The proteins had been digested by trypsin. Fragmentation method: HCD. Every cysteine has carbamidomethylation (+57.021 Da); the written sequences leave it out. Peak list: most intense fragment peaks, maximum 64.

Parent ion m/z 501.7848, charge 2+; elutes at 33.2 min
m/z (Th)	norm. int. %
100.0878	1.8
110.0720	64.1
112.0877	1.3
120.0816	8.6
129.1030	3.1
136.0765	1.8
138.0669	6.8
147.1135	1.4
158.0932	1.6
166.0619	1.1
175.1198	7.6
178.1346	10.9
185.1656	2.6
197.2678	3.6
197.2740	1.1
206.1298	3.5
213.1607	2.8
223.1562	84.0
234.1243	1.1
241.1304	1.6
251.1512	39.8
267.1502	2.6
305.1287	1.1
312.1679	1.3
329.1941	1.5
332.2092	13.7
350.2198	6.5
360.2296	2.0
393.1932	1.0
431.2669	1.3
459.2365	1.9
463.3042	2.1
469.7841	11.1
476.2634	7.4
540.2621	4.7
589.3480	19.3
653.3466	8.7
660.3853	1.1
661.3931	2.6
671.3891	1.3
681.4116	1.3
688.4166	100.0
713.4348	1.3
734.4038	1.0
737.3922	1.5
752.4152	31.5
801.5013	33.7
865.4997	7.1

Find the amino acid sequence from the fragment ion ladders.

The neutral mass of the precursor (m/z 501.7848, 2+) is 1001.555 Da.

For the y series, read from the C-terminus and start from water plus a proton (19.018):
y1 175.1198: +156.1020 = R
y3 393.1932: +218.0734 = possibly A + M(+15.99), or M + S (order not shown)
y4 540.2621: +147.0689 = F
y5 653.3466: +113.0845 = L/I
y6 752.4152: +99.0686 = V
y7 865.4997: +113.0845 = L/I
Taking the last y ion from MH+ leaves 137.06 = H

In the b series, reading runs from the N-terminus and begins at a proton (1.007):
b2 251.1512: +250.1439 = possibly H + L/I (order not shown)
b3 350.2198: +99.0686 = V
b4 463.3042: +113.0844 = L/I
b6 681.4116: +218.1074 = possibly A + F (order not shown)
Subtract the last b ion from the whole peptide (MH+, less water): 303.14 = possibly M(+15.99) + R (order not shown)

Between the cleavages of b 681.4116 and y 393.1932, by the precursor mass: 71.04 = A
Between the cleavages of b 681.4116 and y 175.1198, by the precursor mass: 147.04 = M(+15.99)

matched_peptide = HIVIFAM[Oxidation]R; calculated_mass = 1001.548 Da. Telling L from I takes more than these masses.

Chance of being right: 99%
What each peak is: 110.0720 immonium H; 112.0877 immonium R-NH3; 120.0816 immonium F; 158.0932 y_1-NH3+; 175.1198 y_1+; 185.1656 internal IV-CO; 213.1607 internal IV; 223.1562 a_2+; 251.1512 b_2+; 305.1287 y_2-NH3+; 329.1941 y_3-CH4SO+; 332.2092 b_3-H2O+; 350.2198 b_3+; 360.2296 internal VIF; 393.1932 y_3+; 431.2669 internal VIFA; 463.3042 b_4+; 469.7841 parent-CH4SO++; 476.2634 y_4-CH4SO+; 540.2621 y_4+; 589.3480 y_5-CH4SO+; 653.3466 y_5+; 681.4116 b_6+; 688.4166 y_6-CH4SO+; 752.4152 y_6+; 801.5013 y_7-CH4SO+; 865.4997 y_7+